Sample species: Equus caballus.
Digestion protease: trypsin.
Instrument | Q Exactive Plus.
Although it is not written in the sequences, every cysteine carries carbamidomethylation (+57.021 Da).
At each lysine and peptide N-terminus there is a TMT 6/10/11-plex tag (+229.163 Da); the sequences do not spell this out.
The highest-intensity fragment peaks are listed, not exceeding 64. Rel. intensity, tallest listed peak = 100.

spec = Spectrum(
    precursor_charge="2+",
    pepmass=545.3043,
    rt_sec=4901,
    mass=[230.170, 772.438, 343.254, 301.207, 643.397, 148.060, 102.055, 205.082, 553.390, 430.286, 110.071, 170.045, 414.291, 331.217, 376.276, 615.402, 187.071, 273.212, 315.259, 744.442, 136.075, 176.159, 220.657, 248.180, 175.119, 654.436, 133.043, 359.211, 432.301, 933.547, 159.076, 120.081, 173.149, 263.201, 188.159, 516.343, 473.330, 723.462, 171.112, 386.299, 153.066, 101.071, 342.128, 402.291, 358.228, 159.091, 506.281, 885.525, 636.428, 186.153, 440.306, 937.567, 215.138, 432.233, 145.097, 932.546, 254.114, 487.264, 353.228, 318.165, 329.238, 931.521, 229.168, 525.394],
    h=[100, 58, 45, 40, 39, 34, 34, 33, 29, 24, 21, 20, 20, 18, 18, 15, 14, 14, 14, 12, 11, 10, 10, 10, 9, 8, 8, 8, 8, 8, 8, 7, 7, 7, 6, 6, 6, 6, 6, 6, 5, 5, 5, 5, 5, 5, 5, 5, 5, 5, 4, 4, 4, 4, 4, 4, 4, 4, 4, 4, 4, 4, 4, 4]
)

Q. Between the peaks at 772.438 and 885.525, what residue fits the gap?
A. The observed gap, 113.087, agrees with the residue mass of leucine or isoleucine (L/I), 113.084.

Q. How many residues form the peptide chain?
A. It has 8 residues.

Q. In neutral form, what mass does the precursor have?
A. Taking the proton mass 1.00728 off the m/z and then multiplying by 2 gives 1088.594 Da.

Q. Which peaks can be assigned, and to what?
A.
m/z 148.060: y1
m/z 205.082: y2
m/z 318.165: y3
m/z 331.217: b1
m/z 430.286: b2
m/z 643.397: b4
m/z 772.438: b5
m/z 885.525: b6
m/z 187.071: y2-H2O
m/z 402.291: a2
m/z 615.402: a4
m/z 744.442: a5
m/z 102.055: imm. E
m/z 230.170: intact tag

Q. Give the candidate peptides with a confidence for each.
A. TVNVELGE - near certain

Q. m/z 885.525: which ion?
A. The ion observed at m/z 885.525 is b6. It represents the first 6 residues (TVNVEL), charge 1+.

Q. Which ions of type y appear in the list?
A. y1, y2 and y3.

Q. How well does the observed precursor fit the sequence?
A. Theoretical m/z = 545.3031, thus error = +2.2 ppm.